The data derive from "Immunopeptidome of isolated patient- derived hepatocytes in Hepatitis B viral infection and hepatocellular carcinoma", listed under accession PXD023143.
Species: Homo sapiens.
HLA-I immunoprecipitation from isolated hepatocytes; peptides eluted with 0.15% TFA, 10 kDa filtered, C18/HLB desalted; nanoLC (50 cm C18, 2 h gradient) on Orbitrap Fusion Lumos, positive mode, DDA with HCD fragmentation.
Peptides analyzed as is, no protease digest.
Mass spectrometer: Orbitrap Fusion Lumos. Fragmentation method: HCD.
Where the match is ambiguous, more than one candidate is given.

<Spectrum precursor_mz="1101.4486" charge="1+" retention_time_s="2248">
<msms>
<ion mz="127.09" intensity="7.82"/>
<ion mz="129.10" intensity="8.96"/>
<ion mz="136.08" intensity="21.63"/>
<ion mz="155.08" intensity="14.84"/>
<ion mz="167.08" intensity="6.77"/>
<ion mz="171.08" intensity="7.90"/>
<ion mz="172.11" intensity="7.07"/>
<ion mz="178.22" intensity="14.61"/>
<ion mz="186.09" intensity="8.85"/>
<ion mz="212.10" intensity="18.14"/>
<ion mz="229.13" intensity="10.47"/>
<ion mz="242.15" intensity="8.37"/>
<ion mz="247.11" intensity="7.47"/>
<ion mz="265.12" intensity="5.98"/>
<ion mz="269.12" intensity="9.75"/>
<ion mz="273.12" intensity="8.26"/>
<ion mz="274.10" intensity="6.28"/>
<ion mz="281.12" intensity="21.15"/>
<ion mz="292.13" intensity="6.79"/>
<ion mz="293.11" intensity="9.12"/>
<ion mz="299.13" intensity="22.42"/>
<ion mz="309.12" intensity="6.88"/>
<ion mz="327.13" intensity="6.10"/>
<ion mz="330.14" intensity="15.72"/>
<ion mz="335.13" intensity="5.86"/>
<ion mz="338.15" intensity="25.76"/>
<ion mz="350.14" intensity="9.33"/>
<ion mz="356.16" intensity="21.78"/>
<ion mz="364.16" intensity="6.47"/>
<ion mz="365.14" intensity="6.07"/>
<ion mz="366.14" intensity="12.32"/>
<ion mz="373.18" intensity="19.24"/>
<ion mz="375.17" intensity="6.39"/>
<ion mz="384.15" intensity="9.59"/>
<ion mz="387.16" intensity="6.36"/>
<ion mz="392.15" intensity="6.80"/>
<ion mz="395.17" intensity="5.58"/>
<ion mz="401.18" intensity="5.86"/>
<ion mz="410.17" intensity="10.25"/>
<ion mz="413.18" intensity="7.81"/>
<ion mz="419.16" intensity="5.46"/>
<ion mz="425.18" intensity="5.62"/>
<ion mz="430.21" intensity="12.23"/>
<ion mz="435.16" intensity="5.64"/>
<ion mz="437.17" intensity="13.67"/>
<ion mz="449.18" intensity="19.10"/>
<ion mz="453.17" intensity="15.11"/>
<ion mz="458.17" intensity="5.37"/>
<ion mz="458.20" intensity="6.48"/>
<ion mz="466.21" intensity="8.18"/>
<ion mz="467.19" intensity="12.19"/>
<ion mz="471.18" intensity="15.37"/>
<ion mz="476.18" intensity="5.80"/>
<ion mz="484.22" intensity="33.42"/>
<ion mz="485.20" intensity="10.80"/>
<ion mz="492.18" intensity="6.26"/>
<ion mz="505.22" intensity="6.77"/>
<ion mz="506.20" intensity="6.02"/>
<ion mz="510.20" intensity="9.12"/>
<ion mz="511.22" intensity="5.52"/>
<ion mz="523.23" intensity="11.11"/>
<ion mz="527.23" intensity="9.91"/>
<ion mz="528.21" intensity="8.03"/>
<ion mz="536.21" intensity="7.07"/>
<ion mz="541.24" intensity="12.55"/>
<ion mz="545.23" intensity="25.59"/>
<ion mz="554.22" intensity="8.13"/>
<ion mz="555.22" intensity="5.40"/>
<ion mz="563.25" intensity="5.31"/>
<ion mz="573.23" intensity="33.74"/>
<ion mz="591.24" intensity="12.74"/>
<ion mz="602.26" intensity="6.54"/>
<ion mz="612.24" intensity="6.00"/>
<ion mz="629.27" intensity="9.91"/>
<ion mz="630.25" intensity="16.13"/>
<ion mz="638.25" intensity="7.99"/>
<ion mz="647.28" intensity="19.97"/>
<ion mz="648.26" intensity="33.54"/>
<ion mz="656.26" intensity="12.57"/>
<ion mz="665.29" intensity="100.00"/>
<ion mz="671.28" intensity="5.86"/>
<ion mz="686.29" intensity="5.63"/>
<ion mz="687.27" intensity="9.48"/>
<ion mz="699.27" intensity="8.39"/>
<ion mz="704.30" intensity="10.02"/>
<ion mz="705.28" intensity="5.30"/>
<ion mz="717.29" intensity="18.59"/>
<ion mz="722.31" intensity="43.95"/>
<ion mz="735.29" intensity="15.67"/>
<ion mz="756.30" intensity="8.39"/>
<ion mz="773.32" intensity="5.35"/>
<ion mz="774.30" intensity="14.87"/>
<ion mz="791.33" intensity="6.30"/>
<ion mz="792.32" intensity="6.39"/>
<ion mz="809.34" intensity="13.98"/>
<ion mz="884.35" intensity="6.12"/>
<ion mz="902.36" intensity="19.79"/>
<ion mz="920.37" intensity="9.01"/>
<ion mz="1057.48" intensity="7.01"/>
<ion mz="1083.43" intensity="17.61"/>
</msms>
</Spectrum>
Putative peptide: YTDGPGGSGQY - 99%
Modifications: none
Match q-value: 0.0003
Measured neutral mass: 1100.441 Da
Peaks accounted for:
m/z 136.08: Y immonium
m/z 212.10: GPG internal
m/z 265.12: b2
m/z 269.12: GPGG internal
m/z 273.12: SGQ internal
m/z 274.10: TDG internal
m/z 292.13: y2-H2O
m/z 299.13: PGGS internal
m/z 327.13: DGPG internal
m/z 330.14: GSGQ internal
m/z 356.16: PGGSG internal
m/z 437.17: b4
m/z 484.22: PGGSGQ internal
m/z 511.22: y5
m/z 563.25: a6
m/z 573.23: b6-H2O
m/z 591.24: b6
m/z 630.25: b7-H2O
m/z 647.28: y7-H2O
m/z 648.26: b7
m/z 665.29: y7
m/z 704.30: y8-H2O
m/z 705.28: y8-NH3
m/z 717.29: b8-H2O
m/z 722.31: y8
m/z 735.29: b8
m/z 774.30: b9-H2O
m/z 792.32: b9
m/z 902.36: b10-H2O
m/z 920.37: b10
m/z 1083.43: precursor-H2O